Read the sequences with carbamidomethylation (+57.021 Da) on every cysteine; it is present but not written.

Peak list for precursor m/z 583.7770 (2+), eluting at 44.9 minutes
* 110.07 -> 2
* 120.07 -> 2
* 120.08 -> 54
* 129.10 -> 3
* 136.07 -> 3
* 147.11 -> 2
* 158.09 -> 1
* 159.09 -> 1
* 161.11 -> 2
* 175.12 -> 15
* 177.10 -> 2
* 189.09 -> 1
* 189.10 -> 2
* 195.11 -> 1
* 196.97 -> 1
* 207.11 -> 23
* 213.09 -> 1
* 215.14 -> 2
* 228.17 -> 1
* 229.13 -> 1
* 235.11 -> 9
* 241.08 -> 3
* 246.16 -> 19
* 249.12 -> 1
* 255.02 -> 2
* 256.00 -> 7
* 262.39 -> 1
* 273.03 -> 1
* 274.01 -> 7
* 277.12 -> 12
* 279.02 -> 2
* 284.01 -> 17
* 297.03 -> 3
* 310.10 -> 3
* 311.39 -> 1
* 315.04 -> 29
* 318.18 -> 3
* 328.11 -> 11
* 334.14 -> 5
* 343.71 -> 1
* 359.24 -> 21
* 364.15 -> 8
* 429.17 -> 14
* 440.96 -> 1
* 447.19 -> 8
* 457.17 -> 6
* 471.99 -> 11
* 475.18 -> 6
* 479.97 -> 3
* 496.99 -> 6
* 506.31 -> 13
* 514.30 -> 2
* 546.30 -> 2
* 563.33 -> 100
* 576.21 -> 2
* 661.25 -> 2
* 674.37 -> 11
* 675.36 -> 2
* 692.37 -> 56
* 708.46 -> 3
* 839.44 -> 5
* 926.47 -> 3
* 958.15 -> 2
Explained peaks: y1 +R at 175.12; y2 +A at 246.16; y3 +I at 359.24; y4 +F at 506.31; y5 +G at 563.33; y6 +E at 692.37; y7 +F at 839.44; y8 +S at 926.47; b2 +[Gln->pyro-Glu]-QE at 241.08; b3 +S at 328.11; b4 +F at 475.18; b6 +EG at 661.25; y1-NH3 at 158.09; y2-NH3 at 229.13; y5-NH3 at 546.30; y6-H2O at 674.37; b3-H2O at 310.10; b4-H2O at 457.17; a2 at 213.09; a4 at 447.19; internal SF-CO at 207.11; internal SF at 235.11; internal FE-CO at 249.12; internal FE at 277.12; internal GFI at 318.18; internal FEG at 334.14; internal ESF at 364.15; imm F at 120.08
Leading candidate: [Gln->pyro-Glu]-QESFEGFIAR
ID confidence: firm, 99%
Alternatives: none
Modified residues: cyclisation to pyroglutamate on the N-terminus
Share of listed intensity explained: 74%
Bond coverage: 8 of 9
Protein match: Centrosomal protein of 78 kDa (CEP78, Q5JTW2)
Location: 642-651
Taxon: Homo sapiens
Observed mass: 1165.539 Da
Order not fixed by the main ion series: Q1-E2

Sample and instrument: The sample was taken from Homo sapiens. For digestion, trypsin was used. Fragment ions were generated by HCD.